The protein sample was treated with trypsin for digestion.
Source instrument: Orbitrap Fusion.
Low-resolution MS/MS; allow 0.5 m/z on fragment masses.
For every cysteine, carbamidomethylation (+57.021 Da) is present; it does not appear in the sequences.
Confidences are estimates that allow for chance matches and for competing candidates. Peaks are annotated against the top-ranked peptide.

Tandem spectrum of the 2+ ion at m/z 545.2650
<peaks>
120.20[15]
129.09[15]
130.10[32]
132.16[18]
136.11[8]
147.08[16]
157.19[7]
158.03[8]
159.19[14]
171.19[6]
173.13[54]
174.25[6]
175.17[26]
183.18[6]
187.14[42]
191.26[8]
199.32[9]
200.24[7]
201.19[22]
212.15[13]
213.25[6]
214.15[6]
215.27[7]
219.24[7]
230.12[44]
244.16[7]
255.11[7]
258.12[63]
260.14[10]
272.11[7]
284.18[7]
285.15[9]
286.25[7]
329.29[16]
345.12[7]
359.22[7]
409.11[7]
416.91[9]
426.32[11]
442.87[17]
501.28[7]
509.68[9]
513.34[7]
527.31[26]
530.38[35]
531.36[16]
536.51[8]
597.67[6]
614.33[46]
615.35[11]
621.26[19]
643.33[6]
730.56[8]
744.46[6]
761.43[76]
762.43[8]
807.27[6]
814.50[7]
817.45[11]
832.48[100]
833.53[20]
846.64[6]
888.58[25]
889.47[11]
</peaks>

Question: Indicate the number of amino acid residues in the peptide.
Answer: The peptide is 10 residues long.

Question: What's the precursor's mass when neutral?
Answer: It is 1088.515 Da, since (m/z − 1.00728) × 2 gives that value.

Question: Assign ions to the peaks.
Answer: 175.17 = y(1), 426.32 = y(4), 527.31 = y(5), 614.33 = y(6), 761.43 = y(7), 832.48 = y(8), 416.91 = y(8) 2+, 258.12 = b(2), 329.29 = b(3), 157.19 = y(1)-H2O, 744.46 = y(7)-NH3, 814.50 = y(8)-H2O, 230.12 = a(2), 536.51 = precursor-H2O 2+, 120.20 = imm. F, 159.19 = imm. W, 615.35 = y(6) isotope, 762.43 = y(7) isotope, 833.53 = y(8) isotope

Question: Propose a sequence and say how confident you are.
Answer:
- AWAFSTGGHR | 0.99

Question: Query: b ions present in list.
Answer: b2 and b3.

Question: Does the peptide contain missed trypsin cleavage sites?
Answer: No, none.